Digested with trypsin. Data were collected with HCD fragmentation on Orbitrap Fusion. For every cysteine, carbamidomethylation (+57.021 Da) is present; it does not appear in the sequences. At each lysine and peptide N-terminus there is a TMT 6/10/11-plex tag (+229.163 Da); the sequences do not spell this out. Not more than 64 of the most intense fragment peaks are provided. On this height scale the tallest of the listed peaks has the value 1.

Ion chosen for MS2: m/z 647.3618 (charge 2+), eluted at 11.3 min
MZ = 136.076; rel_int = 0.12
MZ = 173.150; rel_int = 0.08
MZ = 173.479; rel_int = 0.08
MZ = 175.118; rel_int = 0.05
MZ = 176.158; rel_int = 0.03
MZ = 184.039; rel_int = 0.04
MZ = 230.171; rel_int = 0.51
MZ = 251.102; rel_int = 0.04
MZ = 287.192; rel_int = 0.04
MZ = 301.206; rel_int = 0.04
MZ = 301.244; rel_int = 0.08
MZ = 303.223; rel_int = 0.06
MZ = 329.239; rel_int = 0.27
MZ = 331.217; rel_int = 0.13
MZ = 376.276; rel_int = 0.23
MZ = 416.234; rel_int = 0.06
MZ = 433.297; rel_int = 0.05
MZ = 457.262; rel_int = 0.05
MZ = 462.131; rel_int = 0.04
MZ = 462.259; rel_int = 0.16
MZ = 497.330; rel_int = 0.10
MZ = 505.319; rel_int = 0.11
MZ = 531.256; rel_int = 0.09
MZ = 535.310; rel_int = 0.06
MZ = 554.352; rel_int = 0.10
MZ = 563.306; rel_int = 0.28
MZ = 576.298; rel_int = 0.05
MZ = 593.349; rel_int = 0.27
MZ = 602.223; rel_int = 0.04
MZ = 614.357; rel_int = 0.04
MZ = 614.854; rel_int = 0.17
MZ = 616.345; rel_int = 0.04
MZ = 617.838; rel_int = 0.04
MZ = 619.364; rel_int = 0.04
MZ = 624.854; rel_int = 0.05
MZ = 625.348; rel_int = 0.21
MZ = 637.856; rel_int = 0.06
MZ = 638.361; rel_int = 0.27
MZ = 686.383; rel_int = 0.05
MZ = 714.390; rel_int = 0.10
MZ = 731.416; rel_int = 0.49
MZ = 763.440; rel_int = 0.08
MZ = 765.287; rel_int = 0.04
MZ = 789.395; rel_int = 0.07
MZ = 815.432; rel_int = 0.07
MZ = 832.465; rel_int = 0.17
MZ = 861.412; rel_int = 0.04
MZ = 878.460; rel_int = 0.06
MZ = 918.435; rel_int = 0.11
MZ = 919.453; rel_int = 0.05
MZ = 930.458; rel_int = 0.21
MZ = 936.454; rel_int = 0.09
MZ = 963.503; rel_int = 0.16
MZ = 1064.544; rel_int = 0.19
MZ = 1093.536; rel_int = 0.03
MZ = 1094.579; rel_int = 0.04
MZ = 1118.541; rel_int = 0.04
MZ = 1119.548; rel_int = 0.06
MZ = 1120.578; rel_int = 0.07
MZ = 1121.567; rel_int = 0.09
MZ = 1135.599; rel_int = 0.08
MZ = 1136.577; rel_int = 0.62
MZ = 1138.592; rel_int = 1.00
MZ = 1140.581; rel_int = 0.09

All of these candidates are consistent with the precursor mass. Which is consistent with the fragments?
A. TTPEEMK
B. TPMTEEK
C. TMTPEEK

C

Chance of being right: 95%
Peak labels: 230.171 -> cleaved tag; 303.223 -> a1+; 331.217 -> b1+; 376.276 -> y1+; 462.259 -> b2+; 505.319 -> y2+; 535.310 -> a3+; 563.306 -> b3+; 616.345 -> y3-H2O+; 638.361 -> parent-H2O++; 714.390 -> y4-NH3+; 731.416 -> y4+; 789.395 -> b5+; 815.432 -> y5-NH3+; 832.465 -> y5+; 918.435 -> b6+; 963.503 -> y6+